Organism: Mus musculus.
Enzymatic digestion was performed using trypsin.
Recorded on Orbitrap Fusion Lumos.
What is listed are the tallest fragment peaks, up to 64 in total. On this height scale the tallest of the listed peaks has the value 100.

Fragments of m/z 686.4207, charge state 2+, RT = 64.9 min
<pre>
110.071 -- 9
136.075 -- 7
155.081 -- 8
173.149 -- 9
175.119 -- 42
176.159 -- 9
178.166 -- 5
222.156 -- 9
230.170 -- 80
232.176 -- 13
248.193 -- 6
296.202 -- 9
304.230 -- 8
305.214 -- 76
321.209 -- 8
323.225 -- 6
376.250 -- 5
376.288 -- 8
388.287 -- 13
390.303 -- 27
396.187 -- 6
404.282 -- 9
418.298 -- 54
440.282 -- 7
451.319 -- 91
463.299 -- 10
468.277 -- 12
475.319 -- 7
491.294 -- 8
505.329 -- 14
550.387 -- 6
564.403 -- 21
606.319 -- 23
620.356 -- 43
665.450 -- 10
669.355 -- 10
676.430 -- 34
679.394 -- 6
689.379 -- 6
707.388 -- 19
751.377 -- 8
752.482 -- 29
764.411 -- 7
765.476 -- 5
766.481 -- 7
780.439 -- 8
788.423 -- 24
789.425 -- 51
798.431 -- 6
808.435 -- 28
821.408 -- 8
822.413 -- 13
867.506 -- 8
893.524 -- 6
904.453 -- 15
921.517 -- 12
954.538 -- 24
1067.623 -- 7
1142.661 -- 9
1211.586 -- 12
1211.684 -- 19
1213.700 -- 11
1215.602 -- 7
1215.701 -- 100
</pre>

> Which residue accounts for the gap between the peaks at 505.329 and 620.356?
Between the peaks lies a gap of 115.027, matching aspartate (D), for which the residue mass is 115.027.

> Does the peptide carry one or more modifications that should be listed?
Yes. Mods: a TMTpro tag on the N-terminus and a TMTpro tag on K7.

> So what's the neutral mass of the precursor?
M = (m/z − 1.00728) × 2 = 1370.827 Da.

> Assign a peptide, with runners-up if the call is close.
(tmtpro)-LSDSTLK(tmtpro) (confidence 99%)

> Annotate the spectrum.
* 451.319 = y(1)
* 564.403 = y(2)
* 665.450 = y(3)
* 752.482 = y(4)
* 867.506 = y(5)
* 954.538 = y(6)
* 418.298 = b(1)
* 505.329 = b(2)
* 620.356 = b(3)
* 707.388 = b(4)
* 808.435 = b(5)
* 921.517 = b(6)
* 689.379 = b(4)-18
* 390.303 = a(1)
* 679.394 = a(4)
* 780.439 = a(5)
* 893.524 = a(6)
* 305.214 = tag ion